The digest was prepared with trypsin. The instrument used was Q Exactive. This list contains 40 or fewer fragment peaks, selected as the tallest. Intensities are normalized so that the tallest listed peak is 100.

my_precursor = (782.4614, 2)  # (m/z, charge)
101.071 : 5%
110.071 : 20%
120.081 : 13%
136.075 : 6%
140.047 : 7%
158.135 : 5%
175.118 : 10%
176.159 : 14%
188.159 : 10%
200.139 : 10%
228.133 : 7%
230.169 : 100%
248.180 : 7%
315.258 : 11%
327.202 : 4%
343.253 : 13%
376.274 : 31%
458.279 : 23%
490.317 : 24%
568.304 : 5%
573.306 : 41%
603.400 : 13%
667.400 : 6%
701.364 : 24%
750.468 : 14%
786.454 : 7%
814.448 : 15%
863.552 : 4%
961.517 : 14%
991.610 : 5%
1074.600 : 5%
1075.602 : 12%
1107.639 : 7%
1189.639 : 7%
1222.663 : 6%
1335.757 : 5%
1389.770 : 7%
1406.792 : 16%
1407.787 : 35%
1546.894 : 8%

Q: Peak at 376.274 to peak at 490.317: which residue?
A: The gap equals 114.043 and corresponds to asparagine (N), which has a residue mass of 114.043.

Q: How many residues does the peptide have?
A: Peptide length = 9 residues.

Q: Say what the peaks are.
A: 101.071 (Q immonium) | 120.081 (F immonium) | 200.139 (int. IN-CO) | 228.133 (int. IN) | 230.169 (intact tag) | 315.258 (a1) | 343.253 (b1) | 376.274 (y1) | 458.279 (b2) | 490.317 (y2) | 573.306 (b3) | 603.400 (y3) | 701.364 (b4) | 750.468 (y4) | 786.454 (a5) | 814.448 (b5) | 863.552 (y5) | 961.517 (b6) | 991.610 (y6) | 1074.600 (b7)

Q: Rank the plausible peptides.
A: [TMT6plex]-LDDQIFINK[TMT6plex]
Probability: 99%

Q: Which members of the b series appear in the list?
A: b1, b2, b3, b4, b5, b6 and b7.